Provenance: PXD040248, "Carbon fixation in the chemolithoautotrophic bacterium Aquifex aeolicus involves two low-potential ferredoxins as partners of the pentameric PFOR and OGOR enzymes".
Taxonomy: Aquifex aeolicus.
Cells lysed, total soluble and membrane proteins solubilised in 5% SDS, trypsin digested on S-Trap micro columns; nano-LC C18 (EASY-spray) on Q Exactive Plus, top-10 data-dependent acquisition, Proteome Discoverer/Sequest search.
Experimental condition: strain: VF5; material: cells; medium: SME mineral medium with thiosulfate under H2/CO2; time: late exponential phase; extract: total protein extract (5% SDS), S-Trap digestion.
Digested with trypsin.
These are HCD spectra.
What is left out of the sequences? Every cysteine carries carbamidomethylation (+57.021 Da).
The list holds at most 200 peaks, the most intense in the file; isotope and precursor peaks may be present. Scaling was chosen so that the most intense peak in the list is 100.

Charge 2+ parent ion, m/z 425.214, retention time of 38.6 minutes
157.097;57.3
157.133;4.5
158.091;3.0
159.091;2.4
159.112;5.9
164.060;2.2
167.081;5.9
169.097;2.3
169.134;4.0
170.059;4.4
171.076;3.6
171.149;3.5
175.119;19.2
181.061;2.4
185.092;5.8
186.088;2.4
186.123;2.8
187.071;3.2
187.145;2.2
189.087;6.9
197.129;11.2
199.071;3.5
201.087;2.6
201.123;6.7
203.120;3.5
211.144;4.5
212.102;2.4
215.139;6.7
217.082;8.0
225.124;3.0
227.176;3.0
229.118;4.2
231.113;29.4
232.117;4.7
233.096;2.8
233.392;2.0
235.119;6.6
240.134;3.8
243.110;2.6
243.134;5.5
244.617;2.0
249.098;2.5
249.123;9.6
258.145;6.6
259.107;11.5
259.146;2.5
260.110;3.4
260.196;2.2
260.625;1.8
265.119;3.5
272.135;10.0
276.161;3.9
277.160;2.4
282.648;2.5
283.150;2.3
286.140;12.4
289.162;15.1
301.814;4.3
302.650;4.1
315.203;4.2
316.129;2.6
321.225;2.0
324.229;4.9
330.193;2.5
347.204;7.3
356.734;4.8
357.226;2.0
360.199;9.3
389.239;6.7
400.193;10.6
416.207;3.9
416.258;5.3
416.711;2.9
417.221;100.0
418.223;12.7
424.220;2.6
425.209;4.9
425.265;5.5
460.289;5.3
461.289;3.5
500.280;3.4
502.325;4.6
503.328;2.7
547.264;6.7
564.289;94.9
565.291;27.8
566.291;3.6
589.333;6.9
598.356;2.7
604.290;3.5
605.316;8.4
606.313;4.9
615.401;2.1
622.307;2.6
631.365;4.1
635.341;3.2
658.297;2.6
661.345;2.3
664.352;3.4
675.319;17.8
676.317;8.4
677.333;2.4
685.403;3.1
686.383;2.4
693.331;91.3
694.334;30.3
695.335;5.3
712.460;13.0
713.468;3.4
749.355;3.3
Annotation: [(175.119, "y1 +R"), (289.162, "y2 +N"), (360.199, "y3 +A"), (417.221, "y4 +G"), (564.289, "y5 +F"), (282.648, "y5++"), (693.331, "y6 +E"), (157.097, "b2 +GV"), (286.140, "b3 +E"), (158.091, "y1-NH3"), (272.135, "y2-NH3"), (400.193, "y4-NH3"), (547.264, "y5-NH3"), (258.145, "a3"), (416.207, "prec-H2O++"), (186.088, "int(AN)"), (201.123, "int(VE-CO)"), (229.118, "int(VE)"), (243.110, "int(GAN)"), (259.146, "a3 isotope"), (416.711, "prec-H2O++ isotope"), (418.223, "y4 isotope"), (565.291, "y5 isotope"), (566.291, "y5 2nd isotope"), (694.334, "y6 isotope"), (695.335, "y6 2nd isotope")]
Best candidate: GVEFGANR
How sure: 0.99
Modified residues: none | Elemental formula: C36H56N12O12 | Theoretical neutral mass: 848.4141 Da | Backbone bonds with an ion: 6 of 7 | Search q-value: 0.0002 | Taxon: Aquifex aeolicus | Neutral mass: 848.413 Da